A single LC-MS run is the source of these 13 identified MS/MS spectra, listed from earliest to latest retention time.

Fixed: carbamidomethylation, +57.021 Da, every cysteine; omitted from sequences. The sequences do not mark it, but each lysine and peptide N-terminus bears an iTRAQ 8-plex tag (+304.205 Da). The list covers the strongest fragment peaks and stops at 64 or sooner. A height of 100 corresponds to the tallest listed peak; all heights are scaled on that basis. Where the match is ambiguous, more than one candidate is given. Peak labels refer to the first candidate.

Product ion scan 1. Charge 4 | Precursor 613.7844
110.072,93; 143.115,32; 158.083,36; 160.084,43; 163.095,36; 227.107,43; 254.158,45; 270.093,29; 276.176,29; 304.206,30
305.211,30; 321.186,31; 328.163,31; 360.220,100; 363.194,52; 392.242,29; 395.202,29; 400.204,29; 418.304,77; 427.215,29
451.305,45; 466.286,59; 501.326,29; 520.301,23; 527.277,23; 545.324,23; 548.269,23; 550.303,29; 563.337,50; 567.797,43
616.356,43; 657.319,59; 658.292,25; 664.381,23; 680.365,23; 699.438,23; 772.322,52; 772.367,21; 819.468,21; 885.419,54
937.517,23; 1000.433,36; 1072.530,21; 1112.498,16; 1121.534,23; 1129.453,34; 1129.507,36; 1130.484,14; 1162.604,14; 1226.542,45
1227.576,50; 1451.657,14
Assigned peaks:
y3: 363.194
y6: 772.322
y7: 885.419
y8: 1000.433
y10: 1226.542
b1: 418.304
b3: 680.365
b4-H2O 2+: 400.204
b8-CH4SO: 1162.604
b17-H2O 2+: 1130.484
imm H: 110.072
Proposed sequence: LM(+15.99)DHGQSHPEDIDMYSTR 0.90
PTMs: oxidation on M2
Chemical formula: C95[13C]7H158N29[15N]O36S2
Mass error: -0.7 ppm
Species: Felis catus

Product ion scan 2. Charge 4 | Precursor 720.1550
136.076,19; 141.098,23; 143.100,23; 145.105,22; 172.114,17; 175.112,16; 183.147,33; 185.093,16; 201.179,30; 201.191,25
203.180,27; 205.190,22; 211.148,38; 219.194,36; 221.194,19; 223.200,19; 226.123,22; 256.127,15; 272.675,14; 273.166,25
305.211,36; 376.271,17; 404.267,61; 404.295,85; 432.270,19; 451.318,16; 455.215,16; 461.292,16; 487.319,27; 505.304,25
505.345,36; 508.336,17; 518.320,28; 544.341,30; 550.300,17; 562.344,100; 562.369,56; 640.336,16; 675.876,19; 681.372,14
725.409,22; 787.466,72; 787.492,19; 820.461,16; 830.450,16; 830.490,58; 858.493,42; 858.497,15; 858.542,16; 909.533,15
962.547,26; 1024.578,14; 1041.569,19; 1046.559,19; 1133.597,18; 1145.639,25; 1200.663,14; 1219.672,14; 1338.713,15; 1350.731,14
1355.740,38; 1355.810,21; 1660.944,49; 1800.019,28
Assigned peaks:
y1: 451.318
y2: 508.336
y7: 962.547
y10: 1350.731
y10 2+: 675.876
y11 2+: 725.409
y13 2+: 830.490
b3: 562.344
b5: 787.466
b6: 858.497
y15-H2O: 1800.019
b2-H2O: 487.319
b3-H2O: 544.341
b10-H2O: 1200.663
TGP internal: 256.127
intact tag: 305.211
Proposed sequence: VTGPQATTGTPLVTMRPASQAGK 0.90
PTMs: only the fixed ones
Chemical formula: C110[13C]14H213N35[15N]2O38S
Mass error: -3.3 ppm
Species: Felis catus

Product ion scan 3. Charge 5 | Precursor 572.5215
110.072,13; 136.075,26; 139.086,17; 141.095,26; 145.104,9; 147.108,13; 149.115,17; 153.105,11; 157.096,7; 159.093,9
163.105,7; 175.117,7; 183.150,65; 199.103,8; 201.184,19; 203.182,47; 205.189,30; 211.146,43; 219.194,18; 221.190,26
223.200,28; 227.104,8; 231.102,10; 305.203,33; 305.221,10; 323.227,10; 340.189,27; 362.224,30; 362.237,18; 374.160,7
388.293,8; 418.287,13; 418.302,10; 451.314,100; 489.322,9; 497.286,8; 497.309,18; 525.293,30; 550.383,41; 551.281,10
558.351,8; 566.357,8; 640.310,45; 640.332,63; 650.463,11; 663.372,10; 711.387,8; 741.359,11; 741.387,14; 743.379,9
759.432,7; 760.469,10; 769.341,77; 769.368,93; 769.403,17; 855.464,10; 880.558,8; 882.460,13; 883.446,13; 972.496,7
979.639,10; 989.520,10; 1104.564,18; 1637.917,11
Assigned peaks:
y1: 451.314
y2: 550.383
b1: 362.237
b2: 525.293
b3: 640.332
b4: 769.368
b5: 882.460
a2: 497.309
EIP internal: 340.189
PLEPN internal: 551.281
PNDK internal: 759.432
PNDKTE internal: 989.520
imm Y: 136.075
Proposed sequence: GYDEIPLEPNDKTEVVK 0.90
PTMs: only the fixed ones
Chemical formula: C107[13C]21H208N29[15N]3O40
Mass error: -4.5 ppm
Species: Felis catus

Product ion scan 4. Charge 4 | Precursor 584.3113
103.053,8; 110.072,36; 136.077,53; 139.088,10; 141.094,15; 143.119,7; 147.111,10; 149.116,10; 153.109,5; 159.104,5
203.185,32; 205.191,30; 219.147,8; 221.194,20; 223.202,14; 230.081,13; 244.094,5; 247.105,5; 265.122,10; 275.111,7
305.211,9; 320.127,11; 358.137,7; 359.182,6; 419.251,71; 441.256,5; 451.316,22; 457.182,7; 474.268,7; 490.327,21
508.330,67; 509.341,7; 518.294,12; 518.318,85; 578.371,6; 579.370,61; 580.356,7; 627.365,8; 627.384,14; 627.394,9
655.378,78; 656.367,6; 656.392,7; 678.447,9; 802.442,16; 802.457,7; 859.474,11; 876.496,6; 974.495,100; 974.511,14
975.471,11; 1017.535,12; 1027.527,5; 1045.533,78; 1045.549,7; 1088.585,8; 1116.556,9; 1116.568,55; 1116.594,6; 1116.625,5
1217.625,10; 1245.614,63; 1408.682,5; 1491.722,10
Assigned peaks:
y1: 451.316
y2: 508.330
y3: 579.370
y4: 678.447
b1: 419.251
b2: 518.318
b3: 655.378
b4: 802.457
b5: 859.474
b6: 974.495
b7: 1045.533
b8: 1116.568
b9: 1245.614
b10: 1408.682
b7-H2O: 1027.527
b11-H2O: 1491.722
a2: 490.327
a3: 627.384
a7: 1017.535
HFGD internal: 457.182
imm H: 110.072
imm Y: 136.077
intact tag: 305.211
Proposed sequence: NVHFGDAAEYTFVAGK 0.99
PTMs: only the fixed ones
Chemical formula: C93[13C]14H160N26[15N]2O30
Mass error: -4.5 ppm
Species: Felis catus

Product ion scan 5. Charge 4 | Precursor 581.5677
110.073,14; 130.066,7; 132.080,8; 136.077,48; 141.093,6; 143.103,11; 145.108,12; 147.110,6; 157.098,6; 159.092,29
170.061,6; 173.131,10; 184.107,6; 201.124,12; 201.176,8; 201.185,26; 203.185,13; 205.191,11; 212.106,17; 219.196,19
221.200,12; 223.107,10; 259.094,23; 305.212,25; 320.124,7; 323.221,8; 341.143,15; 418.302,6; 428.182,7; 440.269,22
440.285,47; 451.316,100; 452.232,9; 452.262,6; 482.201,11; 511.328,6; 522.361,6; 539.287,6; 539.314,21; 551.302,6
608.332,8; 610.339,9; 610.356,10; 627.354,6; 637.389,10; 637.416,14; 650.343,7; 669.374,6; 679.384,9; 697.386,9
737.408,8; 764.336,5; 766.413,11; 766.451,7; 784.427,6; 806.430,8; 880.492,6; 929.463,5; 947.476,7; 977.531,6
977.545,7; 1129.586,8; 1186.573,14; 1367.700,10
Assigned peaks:
y1: 451.316
y2: 637.389
b2: 539.314
b3: 610.356
b4: 697.386
b5: 784.427
b6: 947.476
b4-H2O: 679.384
b5-H2O: 766.413
b6-H2O: 929.463
b8-H2O: 1129.586
a1: 440.285
a2: 511.328
imm Y: 136.077
imm W: 159.092
intact tag: 305.212
Proposed sequence: YAASSYLSLSPNQWK 0.99
PTMs: only the fixed ones
Chemical formula: C93[13C]14H163N25[15N]2O30
Mass error: -2.3 ppm

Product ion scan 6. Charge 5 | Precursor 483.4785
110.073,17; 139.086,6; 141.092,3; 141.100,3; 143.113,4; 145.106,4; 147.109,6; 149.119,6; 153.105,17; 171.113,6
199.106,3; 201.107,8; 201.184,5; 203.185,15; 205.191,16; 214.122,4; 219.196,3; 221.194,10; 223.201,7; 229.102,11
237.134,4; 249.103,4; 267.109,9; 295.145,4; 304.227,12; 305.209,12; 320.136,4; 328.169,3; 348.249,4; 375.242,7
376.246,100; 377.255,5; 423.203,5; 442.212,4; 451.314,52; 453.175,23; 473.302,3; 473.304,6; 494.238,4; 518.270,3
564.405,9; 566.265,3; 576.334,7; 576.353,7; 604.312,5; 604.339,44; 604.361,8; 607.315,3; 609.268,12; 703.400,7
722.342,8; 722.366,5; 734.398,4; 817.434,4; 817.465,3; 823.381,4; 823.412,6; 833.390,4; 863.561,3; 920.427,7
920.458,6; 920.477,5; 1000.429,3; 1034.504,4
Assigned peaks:
y1: 451.314
y2: 564.405
y5: 863.561
b1: 376.246
b2: 473.302
b3: 604.339
b4: 703.400
b5: 817.465
a1: 348.249
a3: 576.353
LG internal: 171.113
PT internal: 199.106
VH internal: 237.134
HE internal: 267.109
PMV internal: 328.169
PMVN internal: 442.212
imm H: 110.073
intact tag: 305.209
Proposed sequence: APMVNPTLGVHEADLLK 0.99
PTMs: only the fixed ones
Chemical formula: C94[13C]14H181N27[15N]2O30S
Mass error: -4.1 ppm
Species: Felis catus

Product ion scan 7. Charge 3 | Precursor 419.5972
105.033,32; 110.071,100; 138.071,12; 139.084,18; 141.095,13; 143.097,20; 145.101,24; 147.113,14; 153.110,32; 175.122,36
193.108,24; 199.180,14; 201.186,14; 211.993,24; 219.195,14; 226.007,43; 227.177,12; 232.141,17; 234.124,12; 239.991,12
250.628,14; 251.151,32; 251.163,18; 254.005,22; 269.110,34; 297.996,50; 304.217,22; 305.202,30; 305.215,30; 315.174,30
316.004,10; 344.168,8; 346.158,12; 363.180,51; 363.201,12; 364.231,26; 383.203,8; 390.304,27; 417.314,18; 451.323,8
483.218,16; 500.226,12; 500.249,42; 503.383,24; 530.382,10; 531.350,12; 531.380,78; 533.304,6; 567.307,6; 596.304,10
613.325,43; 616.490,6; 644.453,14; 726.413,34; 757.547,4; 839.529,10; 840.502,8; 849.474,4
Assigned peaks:
y1: 175.122
y2: 232.141
y3: 363.180
y4: 500.249
y4 2+: 250.628
y5: 613.325
y6: 726.413
b2: 531.380
b3: 644.453
b4: 757.547
y3-NH3: 346.158
y4-NH3: 483.218
y5-NH3: 596.304
a1: 390.304
a2: 503.383
LI-CO internal: 199.180
LI internal: 227.177
LH internal: 251.151
imm H: 110.071
intact tag: 305.215
Proposed sequence: ILILHMGR 0.99
PTMs: only the fixed ones
Chemical formula: C50[13C]7H101N16[15N]O12S
Mass error: -3.5 ppm
Species: Felis catus

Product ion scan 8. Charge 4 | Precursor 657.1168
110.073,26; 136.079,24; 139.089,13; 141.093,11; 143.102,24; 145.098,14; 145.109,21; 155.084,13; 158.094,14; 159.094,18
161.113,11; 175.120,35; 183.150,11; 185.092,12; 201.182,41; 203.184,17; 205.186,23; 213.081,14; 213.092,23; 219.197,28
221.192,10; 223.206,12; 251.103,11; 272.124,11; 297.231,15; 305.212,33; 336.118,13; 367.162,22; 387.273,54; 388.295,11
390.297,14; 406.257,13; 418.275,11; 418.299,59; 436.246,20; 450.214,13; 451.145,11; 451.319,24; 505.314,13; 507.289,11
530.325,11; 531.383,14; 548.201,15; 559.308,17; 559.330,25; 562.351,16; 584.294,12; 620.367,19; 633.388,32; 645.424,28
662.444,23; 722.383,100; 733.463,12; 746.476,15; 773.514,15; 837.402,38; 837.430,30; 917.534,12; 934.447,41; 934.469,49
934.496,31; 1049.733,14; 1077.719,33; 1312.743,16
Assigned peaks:
y1: 175.120
y3: 387.273
y5: 559.330
y6: 722.383
y7: 837.402
y8: 934.469
b1: 418.299
b2: 531.383
b3: 645.424
b4: 1077.719
y1-NH3: 158.094
a1: 390.297
a4: 1049.733
GDV internal: 272.124
DYG internal: 336.118
PGPD internal: 367.162
DYGD internal: 451.145
PDYGD internal: 548.201
intact tag: 305.212
Proposed sequence: LINKPGPDTFPDYGDVLR 0.99
PTMs: only the fixed ones
Chemical formula: C106[13C]14H189N29[15N]2O34
Mass error: -1.6 ppm
Species: Felis catus

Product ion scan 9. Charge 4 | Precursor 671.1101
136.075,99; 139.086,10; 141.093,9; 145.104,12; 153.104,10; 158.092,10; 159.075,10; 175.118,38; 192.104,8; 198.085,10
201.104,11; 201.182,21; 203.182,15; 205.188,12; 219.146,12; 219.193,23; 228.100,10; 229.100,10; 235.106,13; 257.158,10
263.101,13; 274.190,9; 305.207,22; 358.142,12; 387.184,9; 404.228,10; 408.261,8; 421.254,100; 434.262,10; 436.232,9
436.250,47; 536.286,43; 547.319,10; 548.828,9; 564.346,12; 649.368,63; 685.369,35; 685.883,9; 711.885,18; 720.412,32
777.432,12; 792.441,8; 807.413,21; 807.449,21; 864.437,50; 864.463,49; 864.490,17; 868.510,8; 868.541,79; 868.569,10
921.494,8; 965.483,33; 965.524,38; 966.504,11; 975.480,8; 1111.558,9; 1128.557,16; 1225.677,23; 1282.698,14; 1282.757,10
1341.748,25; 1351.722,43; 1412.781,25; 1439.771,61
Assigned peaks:
y1: 175.118
y2: 274.190
y3: 421.254
y4: 536.286
y5: 649.368
y6: 720.412
y7: 807.449
y7 2+: 404.228
y8: 864.463
y10: 1128.557
b1: 436.250
b2: 868.541
b4 2+: 548.828
b5: 1225.677
b6: 1282.698
b7 2+: 685.369
b9 2+: 777.432
y1-NH3: 158.092
y2-NH3: 257.158
y10-NH3: 1111.558
b7-H2O: 1351.722
b8-H2O 2+: 711.885
a1: 408.261
SA internal: 159.075
PM-CO internal: 201.104
PM internal: 229.100
DF-CO internal: 235.106
DF internal: 263.101
PME internal: 358.142
SALD internal: 387.184
imm Y: 136.075
Proposed sequence: MKPMEGSALYTGSALDFVR 0.99
PTMs: only the fixed ones
Chemical formula: C105[13C]14H193N29[15N]2O34S2
Mass error: -2.4 ppm
Species: Felis catus

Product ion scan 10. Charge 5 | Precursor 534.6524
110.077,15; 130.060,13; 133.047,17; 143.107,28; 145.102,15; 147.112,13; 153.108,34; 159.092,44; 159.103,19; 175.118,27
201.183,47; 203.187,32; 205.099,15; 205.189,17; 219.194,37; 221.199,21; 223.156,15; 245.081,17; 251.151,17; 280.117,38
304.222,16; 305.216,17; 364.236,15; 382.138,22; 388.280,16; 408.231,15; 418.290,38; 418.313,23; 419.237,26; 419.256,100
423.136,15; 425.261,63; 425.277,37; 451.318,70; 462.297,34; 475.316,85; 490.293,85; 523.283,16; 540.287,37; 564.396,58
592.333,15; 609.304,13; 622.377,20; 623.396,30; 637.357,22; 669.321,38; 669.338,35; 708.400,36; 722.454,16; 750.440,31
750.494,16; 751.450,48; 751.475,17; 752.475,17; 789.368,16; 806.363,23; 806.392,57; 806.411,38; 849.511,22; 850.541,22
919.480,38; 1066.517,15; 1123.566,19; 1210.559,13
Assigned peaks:
y1: 175.118
y3: 425.261
y4: 540.287
y5: 669.338
y6: 806.392
y7: 919.480
y9: 1123.566
b1: 419.256
b2: 490.293
b3: 637.357
b4: 708.400
y3-NH3: 408.231
y6-NH3: 789.368
a2: 462.297
HED internal: 382.138
CFD internal: 423.136
Proposed sequence: NAFACFDEEASGFIHEDHLR 0.99
PTMs: only the fixed ones
Chemical formula: C110[13C]7H169N32[15N]O37S
Mass error: -1.0 ppm
Species: Felis catus

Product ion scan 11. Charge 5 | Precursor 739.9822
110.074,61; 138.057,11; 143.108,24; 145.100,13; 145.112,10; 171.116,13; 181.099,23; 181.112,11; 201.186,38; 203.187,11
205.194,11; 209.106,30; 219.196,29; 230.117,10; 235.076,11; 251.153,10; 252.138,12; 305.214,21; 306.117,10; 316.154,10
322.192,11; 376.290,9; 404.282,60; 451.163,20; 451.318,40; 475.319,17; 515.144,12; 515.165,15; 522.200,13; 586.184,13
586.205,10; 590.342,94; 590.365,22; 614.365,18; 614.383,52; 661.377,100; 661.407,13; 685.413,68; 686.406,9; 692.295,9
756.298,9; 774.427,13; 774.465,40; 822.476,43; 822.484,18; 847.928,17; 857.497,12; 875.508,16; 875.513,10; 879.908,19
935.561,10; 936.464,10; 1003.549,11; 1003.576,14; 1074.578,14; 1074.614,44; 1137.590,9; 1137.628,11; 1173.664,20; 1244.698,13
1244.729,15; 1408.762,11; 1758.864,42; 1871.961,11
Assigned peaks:
y1: 451.318
y2: 614.383
y3: 685.413
y4: 822.476
y5: 935.561
y7: 1137.628
y10: 1408.762
b1: 404.282
b2: 475.319
b3: 590.342
b4: 661.377
b5: 774.465
b6: 875.513
b7: 1003.576
b8: 1074.614
b9: 1173.664
b10: 1244.729
b14: 1758.864
b15: 1871.961
b15 2+: 936.464
b6-H2O: 857.497
a1: 376.290
M(+15.99)S internal: 235.076
imm H: 110.074
intact tag: 305.214
Proposed sequence: VADALTQAVAHM(+15.99)DDLPTAM(+15.99)SALSDLHAYK 0.99
PTMs: oxidation on M12 and oxidation on M19
Chemical formula: C146[13C]14H259N41[15N]2O52S2
Mass error: -1.3 ppm

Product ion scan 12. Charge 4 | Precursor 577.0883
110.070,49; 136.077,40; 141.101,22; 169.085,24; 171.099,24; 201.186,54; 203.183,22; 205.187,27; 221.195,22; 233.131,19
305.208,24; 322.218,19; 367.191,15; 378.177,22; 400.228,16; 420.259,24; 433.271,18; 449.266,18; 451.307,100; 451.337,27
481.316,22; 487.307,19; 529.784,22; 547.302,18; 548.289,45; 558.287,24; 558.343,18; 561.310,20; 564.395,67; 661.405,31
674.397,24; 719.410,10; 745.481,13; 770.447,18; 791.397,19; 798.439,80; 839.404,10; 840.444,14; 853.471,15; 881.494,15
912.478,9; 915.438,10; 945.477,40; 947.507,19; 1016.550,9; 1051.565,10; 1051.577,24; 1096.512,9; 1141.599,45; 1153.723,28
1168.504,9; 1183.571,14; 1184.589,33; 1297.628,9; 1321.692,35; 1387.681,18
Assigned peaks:
y2: 564.395
b3: 548.289
b5: 798.439
b6: 945.477
b7 2+: 529.784
b8 2+: 558.287
y5-H2O 2+: 451.307
y6-NH3 2+: 487.307
b8-CH4SO: 1051.577
b9-H2O: 1184.589
a2: 449.266
imm H: 110.070
intact tag: 305.208
Proposed sequence: DGALHM(+15.99)IGSLAEILLK 0.90
PTMs: oxidation on M6
Chemical formula: C89[13C]14H177N25[15N]2O29S
Mass error: -4.1 ppm
Species: Felis catus

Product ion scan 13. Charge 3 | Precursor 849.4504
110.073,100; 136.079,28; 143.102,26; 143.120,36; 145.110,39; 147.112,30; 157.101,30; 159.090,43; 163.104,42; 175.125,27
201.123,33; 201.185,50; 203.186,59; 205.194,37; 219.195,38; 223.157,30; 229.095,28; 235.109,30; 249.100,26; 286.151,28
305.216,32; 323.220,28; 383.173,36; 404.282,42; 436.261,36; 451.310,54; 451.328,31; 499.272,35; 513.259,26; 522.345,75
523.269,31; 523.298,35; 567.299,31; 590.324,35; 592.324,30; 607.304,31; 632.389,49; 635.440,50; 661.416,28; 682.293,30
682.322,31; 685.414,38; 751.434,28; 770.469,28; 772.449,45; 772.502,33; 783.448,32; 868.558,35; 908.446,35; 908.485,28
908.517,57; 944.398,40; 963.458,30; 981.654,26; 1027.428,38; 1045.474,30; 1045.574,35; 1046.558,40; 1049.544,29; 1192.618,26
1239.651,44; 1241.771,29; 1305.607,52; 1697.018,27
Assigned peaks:
y1: 451.310
y2: 522.345
y3: 635.440
y4: 772.502
y10 2+: 751.434
b1: 436.261
b2: 567.299
b3: 682.322
b5: 944.398
b6: 1045.474
b8: 1305.607
PMLQH internal: 607.304
imm H: 110.073
intact tag: 305.216
Proposed sequence: MMDFDTFLPMLQHIAK 0.99
PTMs: only the fixed ones
Chemical formula: C102[13C]14H184N26[15N]2O29S3
Mass error: -2.5 ppm
Species: Felis catus

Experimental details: The sample was sourced from Felis catus. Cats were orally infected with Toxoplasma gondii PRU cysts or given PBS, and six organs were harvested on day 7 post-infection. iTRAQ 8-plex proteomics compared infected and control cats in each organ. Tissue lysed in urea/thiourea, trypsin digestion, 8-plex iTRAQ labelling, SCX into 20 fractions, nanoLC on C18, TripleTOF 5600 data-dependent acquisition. Recorded for this sample: time: 7 days post-infection. The protease used was trypsin. Spectra from TripleTOF 5600.